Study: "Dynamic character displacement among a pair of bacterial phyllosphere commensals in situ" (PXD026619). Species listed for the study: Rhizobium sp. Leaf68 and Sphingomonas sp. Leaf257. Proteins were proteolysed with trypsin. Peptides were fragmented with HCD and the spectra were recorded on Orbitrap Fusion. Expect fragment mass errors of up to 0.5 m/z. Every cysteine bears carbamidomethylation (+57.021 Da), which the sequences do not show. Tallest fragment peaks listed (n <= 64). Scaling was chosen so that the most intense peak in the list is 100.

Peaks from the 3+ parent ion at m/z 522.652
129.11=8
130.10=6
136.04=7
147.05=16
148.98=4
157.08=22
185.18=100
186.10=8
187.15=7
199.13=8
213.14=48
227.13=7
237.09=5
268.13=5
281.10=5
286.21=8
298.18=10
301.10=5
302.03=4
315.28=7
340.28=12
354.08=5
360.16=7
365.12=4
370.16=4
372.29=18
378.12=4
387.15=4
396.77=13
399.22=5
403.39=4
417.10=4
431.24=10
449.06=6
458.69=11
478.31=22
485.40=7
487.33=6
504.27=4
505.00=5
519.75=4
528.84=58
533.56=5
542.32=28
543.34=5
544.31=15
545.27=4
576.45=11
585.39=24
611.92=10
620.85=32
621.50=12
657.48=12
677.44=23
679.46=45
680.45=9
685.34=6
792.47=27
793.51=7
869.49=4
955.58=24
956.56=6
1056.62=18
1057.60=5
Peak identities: y1 147.05, y3 315.28, y4 372.29, y5 485.40, y6 542.32, y7 679.46, y7++ 340.28, y8 792.47, y8++ 396.77, y9 955.58, y9++ 478.31, y10 1056.62, y10++ 528.84, y11++ 585.39, y12++ 620.85, y13++ 677.44, b2 213.14, y1-H2O 129.11, y11-H2O++ 576.45, y12-H2O++ 611.92, a2 185.18, y3-NH3 or a3 298.18, imm. Y 136.04, y6 isotope 543.34, y7 isotope 680.45, y8 isotope 793.51, y9 isotope 956.56, y10 isotope 1057.60
Best match: VLIALTYIHGIGPAK
Chance of being right: 99%
Mods: none | Chemical formula: C75H124N18O18 | Theoretical neutral mass: 1564.9341 Da | Matched intensity: 71% | Backbone bonds with an ion: 12 of 14 | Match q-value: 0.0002 | Neutral mass: 1564.934 Da